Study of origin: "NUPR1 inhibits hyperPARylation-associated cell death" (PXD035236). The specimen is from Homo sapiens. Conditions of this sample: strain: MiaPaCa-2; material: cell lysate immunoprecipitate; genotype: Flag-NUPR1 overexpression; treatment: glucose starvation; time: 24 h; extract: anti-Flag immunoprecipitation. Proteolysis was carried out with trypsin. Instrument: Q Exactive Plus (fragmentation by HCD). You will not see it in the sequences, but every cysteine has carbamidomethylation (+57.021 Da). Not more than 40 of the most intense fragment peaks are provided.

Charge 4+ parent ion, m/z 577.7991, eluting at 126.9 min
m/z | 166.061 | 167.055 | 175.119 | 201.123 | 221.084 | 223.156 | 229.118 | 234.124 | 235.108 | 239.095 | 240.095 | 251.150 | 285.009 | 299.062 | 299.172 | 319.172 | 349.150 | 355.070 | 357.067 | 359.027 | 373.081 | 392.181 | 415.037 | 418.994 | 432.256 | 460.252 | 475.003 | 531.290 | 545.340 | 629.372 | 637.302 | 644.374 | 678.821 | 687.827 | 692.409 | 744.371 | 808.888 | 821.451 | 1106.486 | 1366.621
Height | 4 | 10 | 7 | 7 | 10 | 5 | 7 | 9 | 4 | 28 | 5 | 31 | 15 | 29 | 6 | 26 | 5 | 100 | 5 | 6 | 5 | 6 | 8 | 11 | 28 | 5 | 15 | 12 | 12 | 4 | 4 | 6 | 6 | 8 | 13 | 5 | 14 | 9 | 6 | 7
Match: LHPEVHGPYQDTLEFLLGSR
Probability: 90%
Other candidates: -
Modifications: none | Calculated mass: 2307.1648 Da | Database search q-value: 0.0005 | Source protein: FERM, ARHGEF and pleckstrin domain-containing protein 2 (FARP2, O94887) | Residues: 284-303 | Observed mass: 2307.167 Da | Residues whose order the peaks leave open: L1-H2, P3-D11, G18-S19
Matched peaks:
175.12  y1
319.17  y3
432.26  y4
545.34  y5
692.41  y6
821.45  y7
251.15  b2
637.30  b11^2+
687.83  b12^2+
744.37  b13^2+
808.89  b14^2+
678.82  b12-H2O^2+
223.16  a2
Probably co-isolated: NALLQLTDSQIADVAR [z=3] - b3 299.17, y4 460.25, y5 531.29, y6 644.37